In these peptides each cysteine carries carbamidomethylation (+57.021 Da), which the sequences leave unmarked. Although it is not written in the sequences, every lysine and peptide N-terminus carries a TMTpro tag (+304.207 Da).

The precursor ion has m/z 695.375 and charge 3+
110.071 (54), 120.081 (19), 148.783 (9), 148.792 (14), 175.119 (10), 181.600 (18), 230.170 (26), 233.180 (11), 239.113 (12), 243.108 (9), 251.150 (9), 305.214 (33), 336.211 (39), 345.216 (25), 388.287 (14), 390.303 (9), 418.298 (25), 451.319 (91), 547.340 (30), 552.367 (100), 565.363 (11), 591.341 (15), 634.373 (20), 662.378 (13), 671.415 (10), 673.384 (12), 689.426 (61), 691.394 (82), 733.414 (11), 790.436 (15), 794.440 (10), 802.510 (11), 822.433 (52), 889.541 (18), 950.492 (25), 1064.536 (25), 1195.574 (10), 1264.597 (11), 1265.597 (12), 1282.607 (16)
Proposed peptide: LESGMQNMSIHTK
Reliability: high
Alternative assignments: none in contention
Theoretical neutral mass: 2083.1051 Da
Matched intensity: 81%
Bonds covered: 12 of 12
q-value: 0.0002
Stretches of unproven order: none
Matched peaks: y1 +K = 451.319, y2 +T = 552.367, y3 +H = 689.426, y3++ = 345.216, y4 +I = 802.510, y5 +S = 889.541, b1 +L = 418.298, b2 +E = 547.340, b3 +S = 634.373, b4 +G = 691.394, b5 +M = 822.433, b6 +Q = 950.492, b7 +N = 1064.536, b8 +M = 1195.574, b9 +S = 1282.607, y3-H2O = 671.415, y3-H2O++ = 336.211, b4-H2O = 673.384, b9-H2O = 1264.597, a1 = 390.303, a5 = 794.440, int(HT) = 239.113, int(QN) = 243.108, int(IH) = 251.150, Imm-H = 110.071, tag ion = 305.214, b9-H2O isotope = 1265.597

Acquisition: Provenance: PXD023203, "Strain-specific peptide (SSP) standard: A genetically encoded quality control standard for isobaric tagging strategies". The sample was prepared from Mus musculus. Conditions of this sample: material: liver; mixed channels: liver from 8 mouse strains (129S1/SvImJ, A/J, C57BL/6J, CAST/EiJ, NOD/ShiLtJ, NZO/HlLtJ, PWK/PhJ, WSB/EiJ). Protease for the digest: trypsin. Fragmentation: HCD; instrument: Orbitrap Eclipse.